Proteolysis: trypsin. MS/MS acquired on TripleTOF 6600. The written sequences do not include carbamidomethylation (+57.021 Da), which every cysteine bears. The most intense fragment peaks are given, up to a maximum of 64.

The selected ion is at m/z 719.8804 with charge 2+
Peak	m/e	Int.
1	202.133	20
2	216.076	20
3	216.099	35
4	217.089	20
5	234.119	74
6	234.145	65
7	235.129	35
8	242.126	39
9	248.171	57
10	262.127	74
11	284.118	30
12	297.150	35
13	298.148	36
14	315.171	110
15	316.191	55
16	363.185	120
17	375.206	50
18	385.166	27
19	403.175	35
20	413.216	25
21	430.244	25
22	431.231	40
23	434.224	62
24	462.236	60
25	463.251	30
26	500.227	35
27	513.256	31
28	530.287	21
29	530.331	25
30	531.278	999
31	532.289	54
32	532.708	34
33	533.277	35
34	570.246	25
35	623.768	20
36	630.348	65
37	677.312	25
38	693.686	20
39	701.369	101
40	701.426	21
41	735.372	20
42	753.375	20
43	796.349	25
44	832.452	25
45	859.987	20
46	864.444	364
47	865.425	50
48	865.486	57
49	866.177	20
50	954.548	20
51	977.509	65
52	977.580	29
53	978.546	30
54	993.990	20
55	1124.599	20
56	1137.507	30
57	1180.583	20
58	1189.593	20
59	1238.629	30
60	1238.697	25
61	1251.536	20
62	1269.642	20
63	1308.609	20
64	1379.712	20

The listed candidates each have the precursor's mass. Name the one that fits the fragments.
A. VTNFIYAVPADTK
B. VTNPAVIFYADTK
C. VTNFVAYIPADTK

VTNFIYAVPADTK, candidate A. The b and y ions that match come to 11 for A, 5 for B and 8 for C.

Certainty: firm
Fragment ions: 531.278 (y5), 864.444 (y8), 363.185 (y3), 315.171 (b3), 701.369 (y7), 977.509 (y9), 630.348 (y6), 434.224 (y4), 462.236 (b4), 532.289 (y5 isotope), 375.206 (internal NFI), 431.231 (internal YAVP), 298.148 (b3-NH3), 216.099 (internal TN), 297.150 (b3-H2O), 513.256 (y5-H2O), 1238.629 (y11), 385.166 (internal PADT), 1124.599 (y10)